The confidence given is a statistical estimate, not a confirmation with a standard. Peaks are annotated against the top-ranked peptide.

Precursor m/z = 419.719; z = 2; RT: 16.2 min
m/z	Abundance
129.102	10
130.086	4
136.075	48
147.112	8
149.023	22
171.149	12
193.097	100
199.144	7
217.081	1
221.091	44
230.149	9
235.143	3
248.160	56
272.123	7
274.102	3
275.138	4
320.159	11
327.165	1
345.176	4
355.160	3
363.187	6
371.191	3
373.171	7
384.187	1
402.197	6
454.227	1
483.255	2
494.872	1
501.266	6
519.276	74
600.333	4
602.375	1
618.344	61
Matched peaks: 147.112 is y1 | 248.160 is y2 | 363.187 is y3 | 519.276 is y5 | 618.344 is y6 | 221.091 is b2 | 320.159 is b3 | 129.102 is y1-H2O | 130.086 is y1-NH3 | 230.149 is y2-H2O | 345.176 is y3-H2O | 402.197 is y4-H2O | 501.266 is y5-H2O | 600.333 is y6-H2O | 193.097 is a2 | 171.149 is int(VV-CO) | 199.144 is int(VV) | 217.081 is int(DT) | 272.123 is int(VGD) | 274.102 is int(GDT) | 371.191 is int(VVGD) | 373.171 is int(VGDT) | 136.075 is Imm-Y
Match: GYVVGDTK (very strong)
PTMs: none | Bond coverage: 5 of 7 | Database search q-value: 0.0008 | Protein: Elongation factor 1-alpha (SS50377_16931, V6LHU9) | Location: 312-319 | Species: Spironucleus salmonicida | Residues whose order the peaks leave open: G1-Y2, V4-G5

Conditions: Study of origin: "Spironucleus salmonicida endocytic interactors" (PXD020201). The origin of the sample is Spironucleus salmonicida. The study looks at the endocytic system of Giardia lamblia and related metamonads, including clathrin heavy chain (CHC) and light chain across lineages. For Spironucleus salmonicida, HA-tagged CHC interactors were identified by native (non-cross-linked) co-immunoprecipitation, with co-IPs from non-transgenic wild-type parasites as controls. Experimental condition: extract: native anti-HA co-immunoprecipitation eluate. The protein sample was treated with trypsin for digestion. Tandem mass spectra were obtained on Orbitrap Fusion Lumos.